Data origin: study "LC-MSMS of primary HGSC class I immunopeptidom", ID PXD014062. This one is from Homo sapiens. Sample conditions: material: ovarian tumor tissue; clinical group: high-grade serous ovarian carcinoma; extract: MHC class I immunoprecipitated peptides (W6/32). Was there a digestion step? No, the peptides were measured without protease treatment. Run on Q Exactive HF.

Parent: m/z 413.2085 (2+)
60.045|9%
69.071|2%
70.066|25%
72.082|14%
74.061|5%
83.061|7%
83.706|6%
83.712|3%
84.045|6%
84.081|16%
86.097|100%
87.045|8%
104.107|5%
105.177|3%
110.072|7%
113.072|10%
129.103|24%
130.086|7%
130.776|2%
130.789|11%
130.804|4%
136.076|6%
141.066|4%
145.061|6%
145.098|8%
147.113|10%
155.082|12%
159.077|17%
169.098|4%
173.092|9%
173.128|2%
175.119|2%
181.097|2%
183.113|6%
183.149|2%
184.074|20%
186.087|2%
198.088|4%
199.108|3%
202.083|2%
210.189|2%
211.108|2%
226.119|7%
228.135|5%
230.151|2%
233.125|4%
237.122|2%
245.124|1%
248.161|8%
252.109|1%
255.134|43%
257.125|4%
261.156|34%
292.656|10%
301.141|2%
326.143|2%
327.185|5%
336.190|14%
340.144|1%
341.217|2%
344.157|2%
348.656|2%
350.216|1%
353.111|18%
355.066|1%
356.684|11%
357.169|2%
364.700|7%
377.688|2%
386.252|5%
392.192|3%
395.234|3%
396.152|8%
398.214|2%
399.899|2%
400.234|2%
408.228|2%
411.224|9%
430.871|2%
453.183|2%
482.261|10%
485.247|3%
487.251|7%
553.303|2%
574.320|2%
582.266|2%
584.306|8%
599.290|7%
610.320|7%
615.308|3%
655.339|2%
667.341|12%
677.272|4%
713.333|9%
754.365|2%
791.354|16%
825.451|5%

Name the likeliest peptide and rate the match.
ASGGAAYTK 0.99

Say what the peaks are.
imm. S = 60.045; imm. T = 74.061; imm. K-NH3 = 84.081; y1-H2O = 129.103; y1-NH3 = 130.086; imm. Y = 136.076; b2-H2O = 141.066; y1 = 147.113; b2 = 159.077; b3-H2O = 198.088; y2-H2O = 230.151; y2 = 248.161; b5-H2O = 326.143; b5 = 344.157; y8²⁺ = 377.688; y3 = 411.224; y4 = 482.261; y5 = 553.303; y6 = 610.320; y7 = 667.341

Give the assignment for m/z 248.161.
Ion y2 is the peak at m/z 248.161: the last 2 residues (TK), charge 1+.